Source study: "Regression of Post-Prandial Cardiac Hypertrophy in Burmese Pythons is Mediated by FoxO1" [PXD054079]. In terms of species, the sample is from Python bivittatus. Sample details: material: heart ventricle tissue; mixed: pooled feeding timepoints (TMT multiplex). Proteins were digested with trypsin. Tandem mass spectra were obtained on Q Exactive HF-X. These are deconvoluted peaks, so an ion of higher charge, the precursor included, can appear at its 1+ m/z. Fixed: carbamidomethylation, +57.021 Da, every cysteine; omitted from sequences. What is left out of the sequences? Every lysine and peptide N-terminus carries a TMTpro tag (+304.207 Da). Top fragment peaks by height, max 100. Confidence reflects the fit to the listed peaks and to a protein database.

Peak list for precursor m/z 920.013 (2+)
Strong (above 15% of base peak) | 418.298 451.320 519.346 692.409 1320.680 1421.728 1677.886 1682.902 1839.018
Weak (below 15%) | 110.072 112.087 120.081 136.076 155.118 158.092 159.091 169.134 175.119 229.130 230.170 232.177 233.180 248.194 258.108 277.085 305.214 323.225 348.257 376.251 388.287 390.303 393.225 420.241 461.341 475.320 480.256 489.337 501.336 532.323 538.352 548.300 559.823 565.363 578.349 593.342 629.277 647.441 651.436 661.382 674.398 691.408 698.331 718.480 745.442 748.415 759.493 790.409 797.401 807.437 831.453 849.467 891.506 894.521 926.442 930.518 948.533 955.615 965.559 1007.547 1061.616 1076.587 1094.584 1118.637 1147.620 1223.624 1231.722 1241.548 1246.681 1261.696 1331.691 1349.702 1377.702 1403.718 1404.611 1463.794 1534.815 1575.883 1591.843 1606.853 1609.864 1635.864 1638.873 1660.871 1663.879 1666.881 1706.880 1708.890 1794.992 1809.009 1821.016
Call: LTPESSLDVLSFAR
Estimated probability: 99%
Modified residues: only the fixed ones | Theoretical neutral mass: 1838.0110 Da | Backbone bonds with an ion: 11 of 13 | Protein's organism: Python bivittatus | Order not fixed by the main ion series: S6-L7, F12-A13
Fragment matches:
112.087: imm(R-NH3)
120.081: imm(F)
158.092: y1-NH3
175.119: y1
229.130: y2-NH3
305.214: intact tag
390.303: a1
393.225: y3
418.298: b1
480.256: y4
501.336: b2-H2O
519.346: b2
593.342: y5
629.277: internal PESSLD
674.398: y6-H2O
692.409: y6
745.442: b4
790.409: y7-NH3
807.437: y7
1007.547: y9
1094.584: y10
1147.620: b8
1223.624: y11
1246.681: b9
1320.680: y12
1403.718: y13-H2O
1421.728: y13
1839.018: precursor